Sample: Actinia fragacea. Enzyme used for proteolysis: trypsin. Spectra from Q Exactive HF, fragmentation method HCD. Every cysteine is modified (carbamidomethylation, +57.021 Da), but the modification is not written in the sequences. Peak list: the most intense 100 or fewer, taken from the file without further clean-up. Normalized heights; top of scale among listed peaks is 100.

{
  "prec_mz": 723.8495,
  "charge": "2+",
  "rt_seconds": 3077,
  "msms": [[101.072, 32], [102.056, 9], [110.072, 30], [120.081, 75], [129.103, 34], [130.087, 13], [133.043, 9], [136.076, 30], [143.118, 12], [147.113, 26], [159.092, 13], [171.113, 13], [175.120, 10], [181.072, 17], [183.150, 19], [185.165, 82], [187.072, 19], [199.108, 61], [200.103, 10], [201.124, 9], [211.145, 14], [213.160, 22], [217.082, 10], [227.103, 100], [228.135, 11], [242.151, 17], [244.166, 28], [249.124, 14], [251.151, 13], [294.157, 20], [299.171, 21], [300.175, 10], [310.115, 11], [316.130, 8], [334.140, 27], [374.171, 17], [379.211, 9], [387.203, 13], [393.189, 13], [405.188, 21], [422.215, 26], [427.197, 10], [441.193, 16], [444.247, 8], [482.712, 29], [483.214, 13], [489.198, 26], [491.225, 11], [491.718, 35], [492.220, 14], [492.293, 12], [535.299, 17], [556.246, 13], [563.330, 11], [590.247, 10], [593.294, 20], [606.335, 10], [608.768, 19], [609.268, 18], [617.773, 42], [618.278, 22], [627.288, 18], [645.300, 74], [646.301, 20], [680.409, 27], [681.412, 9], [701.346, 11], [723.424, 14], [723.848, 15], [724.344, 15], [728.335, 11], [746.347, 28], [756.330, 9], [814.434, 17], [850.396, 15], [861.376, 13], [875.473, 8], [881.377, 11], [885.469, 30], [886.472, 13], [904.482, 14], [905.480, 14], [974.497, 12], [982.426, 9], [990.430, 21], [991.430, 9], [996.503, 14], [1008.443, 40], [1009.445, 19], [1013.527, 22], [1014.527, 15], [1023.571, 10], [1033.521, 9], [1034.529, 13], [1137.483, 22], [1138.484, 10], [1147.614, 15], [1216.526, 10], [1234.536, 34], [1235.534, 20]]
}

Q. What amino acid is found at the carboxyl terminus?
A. That is serine (S).

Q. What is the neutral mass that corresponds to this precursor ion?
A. 1445.684 Da; that is (m/z − 1.00728) times 2.

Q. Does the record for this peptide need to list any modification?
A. No modifications to list.

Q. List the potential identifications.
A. VIPEFDTPGHTFS
Confidence in the match: near certain, 99%

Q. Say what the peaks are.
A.
ion	m/z
imm. E	102.06
imm. H	110.07
imm. F	120.08
a2	185.17
b2	213.16
internal PEF	374.17
internal TPGH	393.19
internal PEFD	489.20
y4	491.23
internal PEFDT	590.25
y11-H2O 2+	608.77
y11-H2O 2+ isotope	609.27
y11 2+	617.77
y11 2+ isotope	618.28
y6-H2O	627.29
y6	645.30
y6 isotope	646.30
b6	701.35
precursor 2+	723.85
precursor 2+ isotope	724.34
y7-H2O	728.34
y7	746.35
y8	861.38
y9-H2O	990.43
y9-H2O isotope	991.43
y9	1008.44
y9 isotope	1009.45
y10	1137.48
y10 isotope	1138.48
y11-H2O	1216.53
y11	1234.54
y11 isotope	1235.53

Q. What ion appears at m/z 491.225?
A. m/z 491.225 is assigned as y4, that is, the last 4 residues (HTFS), charge 1+.

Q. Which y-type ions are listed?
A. y4, y6, y7, y8, y9, y10 and y11.